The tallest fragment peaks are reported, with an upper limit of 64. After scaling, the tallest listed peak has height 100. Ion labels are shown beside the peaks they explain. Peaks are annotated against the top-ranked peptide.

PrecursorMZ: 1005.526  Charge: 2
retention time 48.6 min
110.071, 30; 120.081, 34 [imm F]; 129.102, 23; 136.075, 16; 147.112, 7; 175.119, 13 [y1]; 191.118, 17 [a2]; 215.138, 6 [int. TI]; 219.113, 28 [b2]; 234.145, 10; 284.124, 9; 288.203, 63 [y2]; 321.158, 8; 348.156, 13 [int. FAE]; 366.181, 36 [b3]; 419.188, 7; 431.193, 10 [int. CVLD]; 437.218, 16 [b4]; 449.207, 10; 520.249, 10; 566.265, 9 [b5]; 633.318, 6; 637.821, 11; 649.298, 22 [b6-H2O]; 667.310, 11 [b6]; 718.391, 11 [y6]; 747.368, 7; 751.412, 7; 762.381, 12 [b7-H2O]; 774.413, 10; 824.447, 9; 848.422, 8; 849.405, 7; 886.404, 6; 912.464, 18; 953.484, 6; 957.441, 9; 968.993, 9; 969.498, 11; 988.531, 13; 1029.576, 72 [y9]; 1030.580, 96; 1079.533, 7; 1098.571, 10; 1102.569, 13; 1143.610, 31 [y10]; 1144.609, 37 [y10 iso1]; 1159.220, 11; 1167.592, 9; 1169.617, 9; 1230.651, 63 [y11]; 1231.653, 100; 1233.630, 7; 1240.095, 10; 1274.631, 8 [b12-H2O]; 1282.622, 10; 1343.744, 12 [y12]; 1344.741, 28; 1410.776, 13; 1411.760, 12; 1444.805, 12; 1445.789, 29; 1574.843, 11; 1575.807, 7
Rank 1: AFFAETISNPTLCVLDIR (99%)
PTMs: none | Elemental formula: C91H144N22O27S | Calculated monoisotopic mass: 2009.0292 Da | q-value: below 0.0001 | Protein match: O-acetylhomoserine/O-acetylserine sulfhydrylase (Amuc_0790, B2UQ89) | Location: 154-171 | Precursor neutral mass: 2009.037 Da

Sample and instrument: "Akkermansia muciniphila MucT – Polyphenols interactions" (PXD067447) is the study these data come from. The origin of the sample is Akkermansia muciniphila ATCC BAA-835. Enzyme: trypsin. Spectra from Orbitrap Exploris 480, fragmentation method HCD.